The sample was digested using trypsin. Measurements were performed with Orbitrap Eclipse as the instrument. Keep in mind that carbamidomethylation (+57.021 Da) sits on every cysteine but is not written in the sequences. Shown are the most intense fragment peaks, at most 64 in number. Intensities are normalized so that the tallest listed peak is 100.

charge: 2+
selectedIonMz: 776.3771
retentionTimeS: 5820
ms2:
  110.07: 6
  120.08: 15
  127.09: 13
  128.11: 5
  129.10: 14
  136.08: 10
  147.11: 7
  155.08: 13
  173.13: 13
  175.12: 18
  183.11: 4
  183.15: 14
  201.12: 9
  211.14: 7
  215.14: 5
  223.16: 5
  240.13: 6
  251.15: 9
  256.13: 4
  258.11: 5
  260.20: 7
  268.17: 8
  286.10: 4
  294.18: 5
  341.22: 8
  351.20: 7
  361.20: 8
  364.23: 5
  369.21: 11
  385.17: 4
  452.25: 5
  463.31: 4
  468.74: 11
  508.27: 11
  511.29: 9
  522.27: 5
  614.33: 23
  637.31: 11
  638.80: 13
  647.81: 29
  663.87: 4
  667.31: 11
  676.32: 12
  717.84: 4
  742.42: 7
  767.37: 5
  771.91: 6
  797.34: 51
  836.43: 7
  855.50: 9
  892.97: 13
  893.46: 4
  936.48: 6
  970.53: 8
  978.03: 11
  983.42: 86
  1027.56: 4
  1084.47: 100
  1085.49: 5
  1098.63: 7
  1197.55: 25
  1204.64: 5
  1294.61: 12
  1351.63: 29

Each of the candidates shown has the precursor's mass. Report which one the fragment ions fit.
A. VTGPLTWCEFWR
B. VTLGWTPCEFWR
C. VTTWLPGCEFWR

(A)
Matched b and y fragment ions: 13 for A, 8 for B and 8 for C.

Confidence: very high, 99%
Fragment assignments: 120.08 [imm(F)]; 127.09 [int(GP-28)]; 155.08 [int(GP)]; 173.13 [a2]; 175.12 [y1]; 183.11 [b2-18]; 183.15 [int(PL-28)]; 201.12 [b2]; 211.14 [int(PL)]; 215.14 [int(LT)]; 240.13 [b3-18]; 256.13 [int(TGP)]; 268.17 [int(GPL)]; 361.20 [y2]; 369.21 [int(TGPL)]; 508.27 [y3]; 637.31 [y4]; 638.80 [y9-18^2+]; 647.81 [y9^2+]; 667.31 [y10-18^2+]; 676.32 [y10^2+]; 717.84 [y11-18^2+]; 767.37 [parent-18^2+]; 797.34 [y5]; 983.42 [y6]; 1084.47 [y7]; 1197.55 [y8]; 1294.61 [y9]; 1351.63 [y10]